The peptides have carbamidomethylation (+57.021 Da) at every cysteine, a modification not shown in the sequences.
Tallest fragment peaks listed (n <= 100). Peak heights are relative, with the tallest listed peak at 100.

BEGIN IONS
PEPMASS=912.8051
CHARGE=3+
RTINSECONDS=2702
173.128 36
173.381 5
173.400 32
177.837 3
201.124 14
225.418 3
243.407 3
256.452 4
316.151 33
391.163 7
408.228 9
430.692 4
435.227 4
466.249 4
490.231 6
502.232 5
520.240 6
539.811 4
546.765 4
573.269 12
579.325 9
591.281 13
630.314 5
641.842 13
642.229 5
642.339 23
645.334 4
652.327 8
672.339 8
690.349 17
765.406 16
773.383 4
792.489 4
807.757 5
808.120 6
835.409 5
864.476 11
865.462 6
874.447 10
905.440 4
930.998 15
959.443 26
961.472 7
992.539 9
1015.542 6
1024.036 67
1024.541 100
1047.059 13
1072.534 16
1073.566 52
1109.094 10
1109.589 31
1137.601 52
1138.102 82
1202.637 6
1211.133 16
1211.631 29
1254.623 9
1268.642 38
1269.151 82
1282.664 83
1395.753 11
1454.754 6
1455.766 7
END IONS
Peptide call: SLDFGAVWINTHIPIIGEMPHGGFK
P(correct): 99%
Close rivals: n/a
Mods: none
Formula: C128H190N32O33S
Calculated mass: 2735.3894 Da
Precursor error: +1.5 ppm
Intensity explained: 80%
Cleavages seen: 15 of 24
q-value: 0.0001
Precursor neutral mass: 2735.393 Da
Labelled peaks:
m/z 408.228: y4
m/z 642.339: y6
m/z 773.383: y7
m/z 959.443: y9
m/z 1072.534: y10
m/z 1282.664: y12
m/z 641.842: y12^2
m/z 1395.753: y13
m/z 874.447: y16^2
m/z 930.998: y17^2
m/z 1024.036: y18^2
m/z 1073.566: y19^2
m/z 1109.094: y20^2
m/z 1137.601: y21^2
m/z 1211.133: y22^2
m/z 807.757: y22^3
m/z 1268.642: y23^2
m/z 201.124: b2
m/z 316.151: b3
m/z 520.240: b5
m/z 591.281: b6
m/z 690.349: b7
m/z 1454.754: b13
m/z 1202.637: y22-NH3^2
m/z 502.232: b5-H2O
m/z 573.269: b6-H2O
m/z 672.339: b7-H2O
m/z 173.128: a2
m/z 391.163: int. DFGA
m/z 1024.541: y18^2 isotope
m/z 1138.102: y21^2 isotope
m/z 1211.631: y22^2 isotope
m/z 1269.151: y23^2 isotope
m/z 1455.766: b13 isotope

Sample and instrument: Organism of origin: Ferrimicrobium acidiphilum DSM 19497. Recorded for this sample: run type: fraction series; strain: DSM 19497; material: cells; fraction: basic reverse phase fraction 06. Proteins were proteolysed with trypsin. Note that the data were acquired on Orbitrap Fusion with HCD fragmentation.